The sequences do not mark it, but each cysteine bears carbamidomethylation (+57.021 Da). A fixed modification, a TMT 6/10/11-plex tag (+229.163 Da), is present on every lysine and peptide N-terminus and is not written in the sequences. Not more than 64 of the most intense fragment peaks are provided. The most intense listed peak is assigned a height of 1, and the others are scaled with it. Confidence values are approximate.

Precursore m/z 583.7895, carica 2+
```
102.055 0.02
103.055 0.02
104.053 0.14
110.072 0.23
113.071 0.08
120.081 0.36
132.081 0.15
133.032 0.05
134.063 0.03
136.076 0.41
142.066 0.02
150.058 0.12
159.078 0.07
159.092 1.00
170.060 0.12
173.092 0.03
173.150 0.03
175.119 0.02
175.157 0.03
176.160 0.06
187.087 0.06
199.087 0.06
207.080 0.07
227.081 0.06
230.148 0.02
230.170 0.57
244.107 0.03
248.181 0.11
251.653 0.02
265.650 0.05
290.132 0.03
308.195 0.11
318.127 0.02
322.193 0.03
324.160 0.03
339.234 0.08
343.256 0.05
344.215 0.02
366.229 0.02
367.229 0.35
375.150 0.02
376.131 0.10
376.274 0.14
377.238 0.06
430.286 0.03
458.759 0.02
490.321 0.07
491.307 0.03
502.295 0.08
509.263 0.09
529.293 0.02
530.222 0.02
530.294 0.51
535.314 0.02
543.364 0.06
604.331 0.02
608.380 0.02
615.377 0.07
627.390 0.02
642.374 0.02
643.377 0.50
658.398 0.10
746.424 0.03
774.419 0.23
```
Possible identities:
* HYLMWGM (prob. 98%)
PTMs: only the fixed ones
Intensity explained: 65%
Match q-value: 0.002
From protein: Complement C3 (C3, A0ABI8ASK7)
Organism: Felis catus
Precursor neutral mass: 1165.564 Da
Order not fixed by the main ion series: none
Annotated peaks: imm. W (159.092), cleaved tag (230.170), b2 (530.294), b3 (643.377), imm. Y (136.076), b1 (367.229), imm. H (110.072), b4 (774.419), imm. M (104.053), y1 (150.058), b6++ (509.263), a2 (502.295), a1 (339.234), y2 (207.080), a3 (615.377), a4 (746.424), int MW-CO (290.132), int WG (244.107), int MW (318.127), y3-H2O (375.150)

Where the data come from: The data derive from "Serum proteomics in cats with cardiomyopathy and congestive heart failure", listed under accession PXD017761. Derived from Felis catus. The study looks for serum protein biomarkers of feline primary cardiomyopathy with congestive heart failure. Serum from cats with cardiomyopathy and congestive heart failure, cats with asymptomatic cardiomyopathy and healthy cats was compared by TMT-based quantitative proteomics. Each run is a TMT sixplex pool of five samples plus a pooled internal standard. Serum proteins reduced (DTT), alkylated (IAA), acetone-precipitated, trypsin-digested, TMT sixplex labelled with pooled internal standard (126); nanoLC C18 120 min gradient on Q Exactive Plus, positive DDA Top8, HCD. Recorded for this sample: material: serum. The proteins underwent trypsin digestion.